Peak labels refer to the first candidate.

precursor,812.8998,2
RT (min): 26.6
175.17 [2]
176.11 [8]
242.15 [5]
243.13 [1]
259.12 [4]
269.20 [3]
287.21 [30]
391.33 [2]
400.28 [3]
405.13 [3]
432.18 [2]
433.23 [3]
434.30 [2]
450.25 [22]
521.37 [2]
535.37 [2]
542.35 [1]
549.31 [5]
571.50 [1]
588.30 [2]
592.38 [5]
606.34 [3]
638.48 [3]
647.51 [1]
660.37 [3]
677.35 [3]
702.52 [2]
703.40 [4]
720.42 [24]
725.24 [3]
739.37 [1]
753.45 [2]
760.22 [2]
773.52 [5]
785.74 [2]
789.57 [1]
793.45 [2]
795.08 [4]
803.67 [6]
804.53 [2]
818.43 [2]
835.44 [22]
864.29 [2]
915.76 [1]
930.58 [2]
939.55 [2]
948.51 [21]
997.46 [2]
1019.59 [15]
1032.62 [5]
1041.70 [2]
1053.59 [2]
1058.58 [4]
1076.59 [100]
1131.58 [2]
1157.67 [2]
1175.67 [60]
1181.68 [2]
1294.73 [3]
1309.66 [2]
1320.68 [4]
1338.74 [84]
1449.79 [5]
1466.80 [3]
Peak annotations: 175.17 is y1 +R, 535.37 is y5, 592.38 is y6 +G, 720.42 is y7 +Q, 835.44 is y8 +D, 948.51 is y9 +I, 1019.59 is y10 +A, 1076.59 is y11 +G, 1175.67 is y12 +V, 1338.74 is y13 +Y, 1466.80 is y14 +Q, 287.21 is b2 +(cam)-TQ, 450.25 is b3 +Y, 549.31 is b4 +V, 606.34 is b5 +G, 677.35 is b6 +A, 703.40 is y7-NH3, 818.43 is y8-NH3, 1058.58 is y11-H2O, 1157.67 is y12-H2O, 1320.68 is y13-H2O, 1449.79 is y14-NH3, 269.20 is b2-H2O, 433.23 is b3-NH3, 588.30 is b5-H2O, 660.37 is b6-NH3, 773.52 is b7-NH3, 521.37 is a4
Putative peptide: (cam)-TQYVGAIDQGTTGTR
Est. probability: 0.60

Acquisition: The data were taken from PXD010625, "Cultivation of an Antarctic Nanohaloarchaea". Sample details: run type: fraction series; organism: Candidatus Nanohaloarchaeum antarcticus with Halorubrum lacusprofundi (enrichment co-culture); material: cells (whole cell protein extract); extract: SDS-PAGE gel slice, in-gel trypsin digest; fraction: gel slice 52-95 kDa. The protein sample was treated with trypsin for digestion. The experiment used Orbitrap Fusion Lumos as its mass spectrometer. Fragment masses are of low resolution, good to about 0.5 m/z.